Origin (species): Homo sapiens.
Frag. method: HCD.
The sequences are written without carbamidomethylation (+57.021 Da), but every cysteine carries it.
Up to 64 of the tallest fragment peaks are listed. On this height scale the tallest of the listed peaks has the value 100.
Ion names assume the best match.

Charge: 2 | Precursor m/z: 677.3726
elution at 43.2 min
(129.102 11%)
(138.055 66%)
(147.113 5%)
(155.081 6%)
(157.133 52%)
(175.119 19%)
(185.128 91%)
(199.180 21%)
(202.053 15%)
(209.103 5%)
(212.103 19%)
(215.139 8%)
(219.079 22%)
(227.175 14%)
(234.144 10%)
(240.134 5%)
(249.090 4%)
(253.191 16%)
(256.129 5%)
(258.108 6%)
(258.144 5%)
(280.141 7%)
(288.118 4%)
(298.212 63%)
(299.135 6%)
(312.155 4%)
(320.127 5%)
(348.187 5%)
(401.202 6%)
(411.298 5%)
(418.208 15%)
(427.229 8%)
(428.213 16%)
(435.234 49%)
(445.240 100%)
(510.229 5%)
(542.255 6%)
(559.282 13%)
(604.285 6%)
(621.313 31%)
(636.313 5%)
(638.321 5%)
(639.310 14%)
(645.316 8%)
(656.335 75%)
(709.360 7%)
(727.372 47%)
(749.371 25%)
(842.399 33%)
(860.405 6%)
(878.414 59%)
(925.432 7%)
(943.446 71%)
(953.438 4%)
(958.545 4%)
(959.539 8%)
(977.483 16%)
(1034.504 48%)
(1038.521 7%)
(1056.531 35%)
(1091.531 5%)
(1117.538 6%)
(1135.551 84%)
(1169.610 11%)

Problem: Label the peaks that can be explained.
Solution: 129.10 = y1-H2O, 147.11 = y1, 157.13 = a2, 185.13 = b2, 199.18 = LL-CO internal, 212.10 = PN internal, 215.14 = LT internal, 227.18 = LL internal, 234.14 = y2, 288.12 = TDA internal, 298.21 = b3, 299.14 = PNS internal, 348.19 = y3, 401.20 = LTDA internal, 411.30 = b4, 427.23 = y4-H2O, 428.21 = y4-NH3, 445.24 = y4, 510.23 = PNPNS internal, 542.26 = y5-NH3, 559.28 = y5, 638.32 = y6-H2O, 639.31 = y6-NH3, 656.34 = y6, 709.36 = y7-H2O, 727.37 = y7, 842.40 = y8, 925.43 = y9-H2O, 943.45 = y9, 1038.52 = y10-H2O, 1056.53 = y10, 1169.61 = y11

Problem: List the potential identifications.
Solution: ALLLTDAPNPNSK
Probability correct: 0.99
Next best: none close

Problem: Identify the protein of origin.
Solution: Synaptopodin-2 (SYNPO2, Q9UMS6), residues 380 to 392.

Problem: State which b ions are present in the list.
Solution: b2, b3 and b4.

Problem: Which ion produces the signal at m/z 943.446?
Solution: The ion y9 accounts for m/z 943.446: the last 9 residues (TDAPNPNSK), charge 1+.